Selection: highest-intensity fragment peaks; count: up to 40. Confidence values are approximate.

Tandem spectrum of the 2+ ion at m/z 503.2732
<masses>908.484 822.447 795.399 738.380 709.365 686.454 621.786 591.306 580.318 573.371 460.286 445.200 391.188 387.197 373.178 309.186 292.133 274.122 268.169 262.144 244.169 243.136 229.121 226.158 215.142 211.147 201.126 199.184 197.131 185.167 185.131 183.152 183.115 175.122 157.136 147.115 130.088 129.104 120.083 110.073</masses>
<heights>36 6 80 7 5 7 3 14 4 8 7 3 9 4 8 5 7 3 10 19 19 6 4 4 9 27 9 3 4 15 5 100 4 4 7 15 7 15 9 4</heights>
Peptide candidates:
- PLGFSLEDK (prob. 99%)
Mods: none
Chemical formula: C46H72N10O15
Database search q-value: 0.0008
Source protein: Putative tRNA (cytidine(34)-2'-O)-methyltransferase (trmL, A0A1D2K9R3)
Position in protein: 35-43
Protein's organism: Brochothrix thermosphacta
Neutral mass: 1004.532 Da
Marked peaks: 147.115 y1; 262.144 y2; 391.188 y3; 591.306 y5; 738.380 y6; 795.399 y7; 908.484 y8; 211.147 b2; 268.169 b3; 129.104 y1-18; 130.088 y1-17; 373.178 y3-18; 183.152 a2; 183.115 internal SL-18; 201.126 internal SL; 215.142 internal LE-28; 243.136 internal LE; 274.122 internal GFS-18; 292.133 internal GFS; 445.200 internal SLED; 120.083 imm. F

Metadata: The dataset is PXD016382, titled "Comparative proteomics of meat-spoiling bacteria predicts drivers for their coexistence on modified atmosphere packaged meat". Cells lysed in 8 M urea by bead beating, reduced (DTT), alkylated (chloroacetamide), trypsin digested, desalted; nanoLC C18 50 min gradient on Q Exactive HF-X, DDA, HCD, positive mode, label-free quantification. Recorded for this sample: material: bacterial cells; medium: meat simulation medium; time: exponential growth phase. Proteins were cut into peptides with trypsin. The mass spectrometer used was Q Exactive HF-X, with HCD as the fragmentation method.